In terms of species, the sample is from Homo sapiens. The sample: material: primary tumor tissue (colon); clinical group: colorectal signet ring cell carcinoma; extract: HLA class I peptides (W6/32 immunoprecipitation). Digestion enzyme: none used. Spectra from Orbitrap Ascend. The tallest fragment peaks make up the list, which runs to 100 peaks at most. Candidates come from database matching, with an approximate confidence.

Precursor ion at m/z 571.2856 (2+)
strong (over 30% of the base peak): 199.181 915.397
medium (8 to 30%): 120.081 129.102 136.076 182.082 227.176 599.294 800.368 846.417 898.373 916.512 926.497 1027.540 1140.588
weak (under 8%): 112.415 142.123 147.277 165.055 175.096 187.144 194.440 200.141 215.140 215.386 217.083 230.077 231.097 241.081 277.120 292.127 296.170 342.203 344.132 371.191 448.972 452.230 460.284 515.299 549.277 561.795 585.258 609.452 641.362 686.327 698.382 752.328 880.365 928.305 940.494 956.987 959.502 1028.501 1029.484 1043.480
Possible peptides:
1. LIDNSFNRY: 99%
Elemental formula: C51H76N14O16 | Precursor mass error: +0.2 ppm | Explained intensity: 53% | Bonds covered: 6 of 8 | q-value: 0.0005 | Source protein: pre-rRNA 2'-O-ribose RNA methyltransferase FTSJ3 (FTSJ3, Q8IY81) | Protein's organism: Homo sapiens | Neutral mass: 1140.557 Da | Order taken from the database: N7-R8
Fragment ions: 915.397 y7, 199.181 a2, 800.368 y6, 136.076 immonium Y, 227.176 b2, 182.082 y1, 898.373 y7-NH3, 120.081 immonium F, 599.294 y4, 686.327 y5, 342.203 b3, 452.230 y3, 230.077 int. DN